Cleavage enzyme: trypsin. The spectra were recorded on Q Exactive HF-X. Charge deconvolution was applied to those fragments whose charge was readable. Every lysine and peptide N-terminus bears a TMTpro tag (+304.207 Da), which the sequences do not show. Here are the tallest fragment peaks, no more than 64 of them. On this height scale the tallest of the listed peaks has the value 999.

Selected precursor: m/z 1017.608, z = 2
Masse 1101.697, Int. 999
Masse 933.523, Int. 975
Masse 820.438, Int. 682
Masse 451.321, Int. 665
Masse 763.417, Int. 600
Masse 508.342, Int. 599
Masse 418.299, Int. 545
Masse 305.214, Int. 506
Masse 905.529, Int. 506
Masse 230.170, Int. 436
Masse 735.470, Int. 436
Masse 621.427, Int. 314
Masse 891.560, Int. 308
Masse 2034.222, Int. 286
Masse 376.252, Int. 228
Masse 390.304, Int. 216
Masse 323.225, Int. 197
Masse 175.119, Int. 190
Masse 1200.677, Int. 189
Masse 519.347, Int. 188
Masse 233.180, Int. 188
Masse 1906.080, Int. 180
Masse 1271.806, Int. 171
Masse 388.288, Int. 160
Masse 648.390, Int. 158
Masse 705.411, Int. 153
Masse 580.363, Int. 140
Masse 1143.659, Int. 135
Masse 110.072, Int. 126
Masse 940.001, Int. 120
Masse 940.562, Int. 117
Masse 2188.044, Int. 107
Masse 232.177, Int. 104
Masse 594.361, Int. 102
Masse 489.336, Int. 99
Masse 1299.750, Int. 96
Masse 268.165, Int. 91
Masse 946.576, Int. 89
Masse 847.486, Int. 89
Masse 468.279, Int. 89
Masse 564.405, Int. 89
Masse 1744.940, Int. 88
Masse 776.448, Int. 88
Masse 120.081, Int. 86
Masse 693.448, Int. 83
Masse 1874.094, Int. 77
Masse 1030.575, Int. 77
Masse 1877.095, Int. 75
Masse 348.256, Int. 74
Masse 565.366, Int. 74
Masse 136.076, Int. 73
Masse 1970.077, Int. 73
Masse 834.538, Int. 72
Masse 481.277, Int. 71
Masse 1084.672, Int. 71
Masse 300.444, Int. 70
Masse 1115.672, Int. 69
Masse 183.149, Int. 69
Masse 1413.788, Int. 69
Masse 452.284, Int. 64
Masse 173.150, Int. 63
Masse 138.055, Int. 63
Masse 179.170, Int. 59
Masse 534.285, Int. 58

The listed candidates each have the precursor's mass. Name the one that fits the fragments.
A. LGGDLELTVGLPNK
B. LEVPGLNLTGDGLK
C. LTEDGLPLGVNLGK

C (LTEDGLPLGVNLGK). b and y ions matched to peaks: 3 for A, 5 for B and 19 for C.

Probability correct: 0.99
Peaks accounted for: 268.17: internal GLP; 305.21: cleaved tag; 390.30: a1; 418.30: b1; 451.32: y1; 481.28: internal PLGVN; 508.34: y2; 519.35: b2; 594.36: internal PLGVNL; 621.43: y3; 648.39: b3; 735.47: y4; 763.42: b4; 820.44: b5; 834.54: y5; 891.56: y6; 905.53: a6; 933.52: b6; 1030.58: b7; 1084.67: y8-NH3; 1101.70: y8; 1115.67: a8; 1143.66: b8; 1200.68: b9; 1271.81: y10; 1299.75: b10; 1413.79: b11; 2034.22: precursor